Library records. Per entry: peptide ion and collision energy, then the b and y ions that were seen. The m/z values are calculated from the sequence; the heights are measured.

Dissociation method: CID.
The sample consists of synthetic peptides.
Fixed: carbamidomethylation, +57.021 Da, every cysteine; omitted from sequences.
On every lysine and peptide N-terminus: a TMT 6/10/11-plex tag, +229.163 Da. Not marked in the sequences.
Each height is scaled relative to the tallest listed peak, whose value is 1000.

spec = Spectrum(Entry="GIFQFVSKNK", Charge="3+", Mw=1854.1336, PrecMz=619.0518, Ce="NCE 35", Mz=[287.1917,376.2757,400.2757,424.2919,467.8079,490.3187,517.3422,547.3442,590.8763,654.9056,675.4027,683.4184,728.4398,740.4398,784.9819,822.4711,847.5765,921.5396,934.6086,1008.5716,1033.6770,1180.7454], i=[357,428,500,286,714,571,428,428,786,428,714,357,1000,857,214,500,143,357,571,143,143,71], ion=["b1","y1","b2","y3++","y4++","y2","y5++","b3","y6++","y7++","b4","b8++","y8++","b9++","y9++","b5","y3","b6","y4","b7","y5","y6"])

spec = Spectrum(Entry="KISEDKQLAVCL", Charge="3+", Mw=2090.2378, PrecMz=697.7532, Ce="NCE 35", Mz=[292.1326,294.2177,350.7597,391.2010,458.7970,516.3105,587.4281,758.9688,815.5107,851.0294,900.5635,916.5868,980.5789,1031.6138,1060.6387,1175.6655], i=[118,35,35,24,59,377,35,188,306,847,1000,12,35,71,106,12], ion=["y2","b1++","b2++","y3","b4++","b5++","b1","b7++","b8++","b9++","b10++","b4","b11++","b5","y7","y8"])

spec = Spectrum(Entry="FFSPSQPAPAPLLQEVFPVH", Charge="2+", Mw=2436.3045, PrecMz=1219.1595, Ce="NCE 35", Mz=[352.1979,377.2386,499.2664,524.3070,598.3348,611.3391,708.3918,709.3956,727.3774,795.4238,855.4359,923.4824,968.5200,1020.5352,1091.5723,1178.6569,1188.6251,1249.6940,1259.6622,1346.7467,1417.7838,1469.7991,1514.8365,1582.8831,1710.9417,1729.9271,1826.9800,1839.9843,1914.0120,1939.0526], i=[120,70,190,170,50,410,10,20,50,140,40,1000,90,40,870,260,10,10,600,330,40,190,510,170,90,20,180,110,60,200], ion=["y3","b1","y4","b2","y5","b3","b4","y13++","y6","b5","y7","b6","y8","b7","b8","y10","b9","y11","b10","y12","y13","b12","y14","b13","b14","y16","y17","b15","y18","b16"])

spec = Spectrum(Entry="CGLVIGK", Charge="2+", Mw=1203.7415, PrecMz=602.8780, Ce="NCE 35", Mz=[376.2757,390.2009,433.2972,447.2223,546.3813,560.3064,645.4497,659.3748,758.5338,772.4589,815.5552,829.4803], i=[220,370,940,300,990,880,710,1000,160,560,580,130], ion=["y1","b1","y2","b2","y3","b3","y4","b4","y5","b5","y6","b6"])

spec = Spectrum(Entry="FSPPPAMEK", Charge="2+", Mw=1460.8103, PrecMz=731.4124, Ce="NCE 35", Mz=[376.2757,377.2386,402.7280,451.2544,464.2707,499.7808,505.3183,543.2968,561.3234,636.3588,707.3959,804.4487,826.4661,901.5015,957.5065,998.5542,1085.5863,1086.5492], i=[130,290,30,120,570,220,80,40,20,80,40,170,40,280,40,1000,370,170], ion=["y1","b1","y5++","y6++","b2","y7++","y2","y8++","b3","y3","y4","y5","b6","y6","b7","y7","y8","b8"])

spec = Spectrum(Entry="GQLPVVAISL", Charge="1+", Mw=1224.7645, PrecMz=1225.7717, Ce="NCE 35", Mz=[415.2502,528.3343,625.3871,698.4447,724.4555,811.5287,823.5239,894.5610,1007.6451,1094.6771], i=[110,310,50,30,330,10,540,770,1000,350], ion=["b2","b3","b4","y7","b5","y8","b6","b7","b8","b9"])

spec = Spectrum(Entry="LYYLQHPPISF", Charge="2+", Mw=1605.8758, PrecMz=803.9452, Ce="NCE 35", Mz=[343.2543,413.2163,463.2551,506.3176,524.2949,560.3079,572.8213,621.3477,669.3809,677.8896,697.3668,721.4057,782.4650,910.5236,938.5094,1047.5825,1101.5728,1144.6353,1264.6361], i=[20,30,50,30,70,1000,40,20,60,380,60,150,100,350,10,970,20,20,20], ion=["b1","y7++","y4","b2","b6++","y5","b7++","b8++","b3","b9++","y6","b10++","b4","b5","y8","b6","y9","b7","y10"])

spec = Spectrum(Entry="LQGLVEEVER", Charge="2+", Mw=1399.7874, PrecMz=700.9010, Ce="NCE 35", Mz=[304.1616,343.2543,403.2299,471.3128,528.3343,529.7775,532.2725,641.4184,661.3151,740.4868,760.3835,869.5294,873.4677,930.4891,998.5720,1058.5476,1097.6404,1226.6830], i=[30,430,430,380,270,50,610,690,180,690,240,900,130,680,1000,660,340,580], ion=["y2","b1","y3","b2","b3","y9++","y4","b4","y5","b5","y6","b6","y7","y8","b7","y9","b8","b9"])